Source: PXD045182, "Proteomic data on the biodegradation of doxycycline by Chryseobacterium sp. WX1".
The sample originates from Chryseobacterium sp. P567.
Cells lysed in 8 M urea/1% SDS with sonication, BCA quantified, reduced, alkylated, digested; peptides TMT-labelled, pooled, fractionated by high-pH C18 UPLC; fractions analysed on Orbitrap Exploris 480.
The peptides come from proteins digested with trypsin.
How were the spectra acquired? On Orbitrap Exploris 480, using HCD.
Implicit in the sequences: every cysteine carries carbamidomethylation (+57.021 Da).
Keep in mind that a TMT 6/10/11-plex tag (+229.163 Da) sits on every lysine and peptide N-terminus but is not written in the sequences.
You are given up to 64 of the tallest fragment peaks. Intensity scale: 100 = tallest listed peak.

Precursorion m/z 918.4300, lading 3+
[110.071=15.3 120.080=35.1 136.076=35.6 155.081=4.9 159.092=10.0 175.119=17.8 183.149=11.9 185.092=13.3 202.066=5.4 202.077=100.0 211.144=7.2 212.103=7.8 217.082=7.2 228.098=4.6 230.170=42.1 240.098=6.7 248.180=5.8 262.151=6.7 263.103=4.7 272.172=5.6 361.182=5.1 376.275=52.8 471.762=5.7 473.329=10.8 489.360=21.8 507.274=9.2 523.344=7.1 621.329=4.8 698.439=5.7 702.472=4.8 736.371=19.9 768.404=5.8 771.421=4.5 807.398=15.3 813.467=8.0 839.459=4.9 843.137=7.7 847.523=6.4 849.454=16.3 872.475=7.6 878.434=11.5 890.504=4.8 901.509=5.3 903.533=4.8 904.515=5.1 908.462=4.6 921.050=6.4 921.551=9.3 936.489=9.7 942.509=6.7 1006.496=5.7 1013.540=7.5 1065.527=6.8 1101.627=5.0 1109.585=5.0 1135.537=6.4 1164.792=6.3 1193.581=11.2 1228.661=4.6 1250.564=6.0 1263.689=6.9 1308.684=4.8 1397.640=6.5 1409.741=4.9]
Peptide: FTEEISEQYFDEQAGEFLADR [confident, 99%]
Error: -0.9 ppm | Intensity explained: 35%
Fragment ions: 120.080: imm(F); 136.076: imm(Y); 175.119: y1; 230.170: whole tag; 361.182: y3; 621.329: y5; 736.371: b4; 807.398: y7; 849.454: b5; 878.434: y8; 936.489: b6; 1006.496: y9; 1065.527: b7; 1135.537: y10; 1193.581: b8; 1250.564: y11; 1397.640: y12